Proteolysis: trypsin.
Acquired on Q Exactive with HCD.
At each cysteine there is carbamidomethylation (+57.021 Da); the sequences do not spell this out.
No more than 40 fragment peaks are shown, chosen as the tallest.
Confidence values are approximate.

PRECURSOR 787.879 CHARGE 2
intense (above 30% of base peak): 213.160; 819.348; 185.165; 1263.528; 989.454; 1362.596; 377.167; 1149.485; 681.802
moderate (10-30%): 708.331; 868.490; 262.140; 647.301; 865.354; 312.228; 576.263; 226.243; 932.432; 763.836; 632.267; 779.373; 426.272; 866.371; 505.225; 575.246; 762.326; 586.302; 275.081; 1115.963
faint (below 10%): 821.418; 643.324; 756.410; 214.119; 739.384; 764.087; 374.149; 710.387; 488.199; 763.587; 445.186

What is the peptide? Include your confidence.
  IVVNCGIGDAAQN(+0.98)DK	0.99

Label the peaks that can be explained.
185.165  a2+
213.160  b2+
214.119  VN internal
262.140  y2+
275.081  NC internal
312.228  b3+
374.149  VNC internal
377.167  y3+
426.272  b4+
445.186  NCGI internal
488.199  y4-NH3+
505.225  y4+
575.246  y11++
576.263  y5+
586.302  b5+
632.267  y12++
643.324  b6+
647.301  y6+
681.802  y13++
739.384  b7-NH3+
756.410  b7+
762.326  y7+
819.348  y8+
932.432  y9+
989.454  y10+
1149.485  y11+
1263.528  y12+
1362.596  y13+